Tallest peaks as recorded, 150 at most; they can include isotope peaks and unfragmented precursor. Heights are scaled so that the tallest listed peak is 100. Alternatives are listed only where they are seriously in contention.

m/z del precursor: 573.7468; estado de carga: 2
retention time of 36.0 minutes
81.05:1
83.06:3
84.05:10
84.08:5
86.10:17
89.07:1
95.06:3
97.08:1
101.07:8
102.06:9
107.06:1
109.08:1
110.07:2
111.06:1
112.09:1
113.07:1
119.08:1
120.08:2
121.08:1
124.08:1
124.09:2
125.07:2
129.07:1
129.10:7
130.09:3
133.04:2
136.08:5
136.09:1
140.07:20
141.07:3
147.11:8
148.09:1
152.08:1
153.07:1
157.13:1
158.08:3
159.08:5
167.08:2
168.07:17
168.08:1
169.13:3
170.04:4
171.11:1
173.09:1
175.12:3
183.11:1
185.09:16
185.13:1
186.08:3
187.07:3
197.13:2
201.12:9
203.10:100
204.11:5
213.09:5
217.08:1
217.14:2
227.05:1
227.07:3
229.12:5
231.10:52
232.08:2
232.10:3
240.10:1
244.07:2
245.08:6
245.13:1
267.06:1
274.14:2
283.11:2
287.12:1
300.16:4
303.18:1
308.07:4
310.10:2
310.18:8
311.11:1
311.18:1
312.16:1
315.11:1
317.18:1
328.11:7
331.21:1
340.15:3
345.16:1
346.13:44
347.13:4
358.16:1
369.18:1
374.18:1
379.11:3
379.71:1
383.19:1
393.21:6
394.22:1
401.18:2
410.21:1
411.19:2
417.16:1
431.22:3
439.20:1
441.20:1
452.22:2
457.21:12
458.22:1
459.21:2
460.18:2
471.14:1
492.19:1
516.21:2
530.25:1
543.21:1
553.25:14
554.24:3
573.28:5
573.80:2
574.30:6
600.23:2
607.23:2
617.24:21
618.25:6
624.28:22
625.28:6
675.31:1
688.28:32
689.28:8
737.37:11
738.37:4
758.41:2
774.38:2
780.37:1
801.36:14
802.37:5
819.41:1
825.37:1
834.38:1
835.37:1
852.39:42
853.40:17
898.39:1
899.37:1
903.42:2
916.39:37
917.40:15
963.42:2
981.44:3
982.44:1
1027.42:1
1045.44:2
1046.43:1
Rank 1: TEDLAC(+57.02)M(+15.99)YK [confident, 99%]
Modifications: carbamidomethylation on C6 and oxidation on M7
Calculated monoisotopic mass: 1145.4733 Da
Mass error: +5.0 ppm
Matched intensity: 77%
Neutral mass: 1145.479 Da
Order not fixed by the main ion series: none
Fragment matches: 84.05 imm(E-H2O) | 84.08 imm(K-NH3) | 86.10 imm(L/I) | 102.06 imm(E) | 129.10 y1-H2O | 130.09 y1-NH3 | 133.04 imm(C(cam)) | 136.08 imm(Y) | 147.11 y1 | 157.13 int(LA-CO) | 185.13 int(LA) | 201.12 int(DL-CO) | 203.10 a2 | 204.11 a2 iso1 | 213.09 b2-H2O | 217.08 int(ED-CO) | 227.07 int(ED-H2O) | 229.12 int(DL) | 231.10 b2 | 232.08 int(AC(+57.02)) | 232.10 b2 iso1 | 245.08 int(ED) | 283.11 int(M(+15.99)Y-CO) | 300.16 int(DLA) | 308.07 int(C(+57.02)M(+15.99)) | 310.18 y2 | 311.11 int(M(+15.99)Y) | 311.18 y2 iso1 | 328.11 b3-H2O | 340.15 int(EDL-H2O) | 345.16 int(LAC(+57.02)) | 346.13 b3 | 347.13 b3 iso1 | 358.16 int(EDL) | 379.11 int(AC(+57.02)M(+15.99)) | 393.21 y3-CH4SO | 394.22 y3-CH4SO iso1 | 401.18 y6++ | 431.22 a4 | 439.20 y3-H2O | 441.20 b4-H2O | 457.21 y3 | 458.22 y3 iso1 | 459.21 b4 | 471.14 int(C(+57.02)M(+15.99)Y) | 530.25 b5 | 553.25 y4-CH4SO | 554.24 y4-CH4SO iso1 | 617.24 y4 | 618.25 y4 iso1 | 624.28 y5-CH4SO | 625.28 y5-CH4SO iso1 | 688.28 y5 | 689.28 y5 iso1 | 737.37 y6-CH4SO | 738.37 y6-CH4SO iso1 | 801.36 y6 | 802.37 y6 iso1 | 852.39 y7-CH4SO | 853.40 y7-CH4SO iso1 | 898.39 y7-H2O | 899.37 y7-NH3 | 916.39 y7 | 917.40 y7 iso1 | 981.44 y8-CH4SO | 982.44 y8-CH4SO iso1 | 1027.42 y8-H2O | 1045.44 y8 | 1046.43 y8 iso1

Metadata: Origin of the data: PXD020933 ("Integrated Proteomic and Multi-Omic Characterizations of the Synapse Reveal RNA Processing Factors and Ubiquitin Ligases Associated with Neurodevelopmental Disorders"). The study's record names Homo sapiens and Mus musculus. The sample: material: cortex; genotype: wild type; treatment: immunoprecipitation with anti-CUL3; time: adult; extract: immunoprecipitate. The sample was digested using trypsin. Note that the data were acquired on Q Exactive with HCD fragmentation.